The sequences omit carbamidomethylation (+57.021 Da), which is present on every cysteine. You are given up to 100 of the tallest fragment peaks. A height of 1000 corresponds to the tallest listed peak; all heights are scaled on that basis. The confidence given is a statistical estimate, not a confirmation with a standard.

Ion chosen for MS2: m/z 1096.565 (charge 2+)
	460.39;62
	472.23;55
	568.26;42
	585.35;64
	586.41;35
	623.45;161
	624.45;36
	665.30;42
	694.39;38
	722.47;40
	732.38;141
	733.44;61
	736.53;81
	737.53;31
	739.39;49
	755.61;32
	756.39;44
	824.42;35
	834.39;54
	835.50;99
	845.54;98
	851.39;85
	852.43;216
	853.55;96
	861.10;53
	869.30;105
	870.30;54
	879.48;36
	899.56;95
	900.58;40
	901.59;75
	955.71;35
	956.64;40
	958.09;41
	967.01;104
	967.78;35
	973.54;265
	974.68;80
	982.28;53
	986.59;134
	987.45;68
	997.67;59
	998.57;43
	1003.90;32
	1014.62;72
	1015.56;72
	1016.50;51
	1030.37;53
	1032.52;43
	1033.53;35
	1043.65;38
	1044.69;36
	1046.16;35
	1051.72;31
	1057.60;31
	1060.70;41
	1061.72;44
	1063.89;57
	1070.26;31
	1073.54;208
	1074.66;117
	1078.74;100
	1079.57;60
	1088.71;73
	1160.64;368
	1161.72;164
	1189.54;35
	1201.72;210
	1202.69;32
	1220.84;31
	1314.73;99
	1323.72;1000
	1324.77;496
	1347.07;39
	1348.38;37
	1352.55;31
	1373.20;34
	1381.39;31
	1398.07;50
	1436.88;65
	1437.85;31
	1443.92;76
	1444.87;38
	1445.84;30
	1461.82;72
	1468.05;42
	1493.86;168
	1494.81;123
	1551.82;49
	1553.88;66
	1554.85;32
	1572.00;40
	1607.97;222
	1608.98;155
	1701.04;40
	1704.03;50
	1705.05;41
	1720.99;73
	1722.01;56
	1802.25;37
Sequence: DNELLNGIYSSSYIYSLLK (prob. 0.99)
PTMs: none
Molecular formula: C100H154N22O33
Calculated mass: 2191.1049 Da
Share of listed intensity explained: 59%
Cleavages seen: 12 of 18
Species: Staphylococcus aureus
Observed mass: 2191.115 Da
Fragment assignments: 460.39 [y4]; 472.23 [b4]; 568.26 [b5-NH3]; 585.35 [b5]; 623.45 [y5]; 624.45 [y5 isotope]; 736.53 [y6]; 737.53 [y6 isotope]; 739.39 [b7-NH3]; 756.39 [b7]; 851.39 [b8-H2O]; 852.43 [b8-NH3]; 853.55 [b8-NH3 isotope]; 869.30 [b8]; 870.30 [b8 isotope]; 899.56 [y7]; 900.58 [y7 isotope]; 986.59 [y8]; 987.45 [y8 isotope]; 1014.62 [b9-H2O]; 1032.52 [b9]; 1033.53 [b9 isotope]; 1073.54 [y9]; 1074.66 [y9 isotope]; 1160.64 [y10]; 1161.72 [y10 isotope]; 1189.54 [b11-NH3]; 1323.72 [y11]; 1324.77 [y11 isotope]; 1436.88 [y12]; 1437.85 [y12 isotope]; 1493.86 [y13]; 1494.81 [y13 isotope]; 1551.82 [b14-H2O]; 1607.97 [y14]; 1608.98 [y14 isotope]; 1720.99 [y15]; 1722.01 [y15 isotope]

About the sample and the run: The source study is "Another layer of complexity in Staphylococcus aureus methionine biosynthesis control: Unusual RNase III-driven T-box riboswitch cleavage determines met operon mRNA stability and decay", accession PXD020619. Sample species: Staphylococcus aureus subsp. aureus str. Newman. The digest was prepared with trypsin. Precursor fragmentation: CID. Fragment m/z values are accurate only to about 0.5.